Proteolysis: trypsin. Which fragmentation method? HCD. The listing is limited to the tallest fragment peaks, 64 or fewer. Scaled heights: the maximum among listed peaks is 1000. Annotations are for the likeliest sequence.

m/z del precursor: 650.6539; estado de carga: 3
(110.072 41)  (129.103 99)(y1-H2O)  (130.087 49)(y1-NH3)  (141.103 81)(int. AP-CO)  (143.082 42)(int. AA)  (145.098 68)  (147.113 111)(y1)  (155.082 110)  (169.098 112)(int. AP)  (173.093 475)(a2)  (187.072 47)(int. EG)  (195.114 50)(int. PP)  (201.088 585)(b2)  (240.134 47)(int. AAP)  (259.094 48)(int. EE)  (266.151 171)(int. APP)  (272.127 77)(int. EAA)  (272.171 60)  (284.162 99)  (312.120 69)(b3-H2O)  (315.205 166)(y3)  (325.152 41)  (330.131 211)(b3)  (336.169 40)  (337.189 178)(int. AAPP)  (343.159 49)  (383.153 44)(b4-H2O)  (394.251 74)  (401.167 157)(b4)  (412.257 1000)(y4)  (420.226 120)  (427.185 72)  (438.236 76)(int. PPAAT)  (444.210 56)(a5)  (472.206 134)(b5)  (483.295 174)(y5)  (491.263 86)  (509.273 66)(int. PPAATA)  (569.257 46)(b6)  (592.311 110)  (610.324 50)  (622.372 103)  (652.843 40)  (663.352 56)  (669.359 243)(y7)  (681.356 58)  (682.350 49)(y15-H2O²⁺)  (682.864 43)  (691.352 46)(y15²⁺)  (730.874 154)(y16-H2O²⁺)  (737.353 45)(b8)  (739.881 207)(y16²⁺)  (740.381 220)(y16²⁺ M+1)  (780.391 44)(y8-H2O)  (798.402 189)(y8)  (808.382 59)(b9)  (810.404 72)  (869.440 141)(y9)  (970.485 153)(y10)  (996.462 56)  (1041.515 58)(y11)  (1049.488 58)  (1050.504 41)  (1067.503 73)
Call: AEEAAPPAATATAEGEAPPAK (99%)
PTMs: none
Formula: C83H132N22O32
Monoisotopic mass: 1948.9378 Da
Backbone bonds with an ion: 16 of 20
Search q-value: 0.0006
Precursor neutral mass: 1948.940 Da
Cleavage: one end was not made by the enzyme
Order not shown by the fragments: A1-E2, P7-A8, G15-E16, P19-A20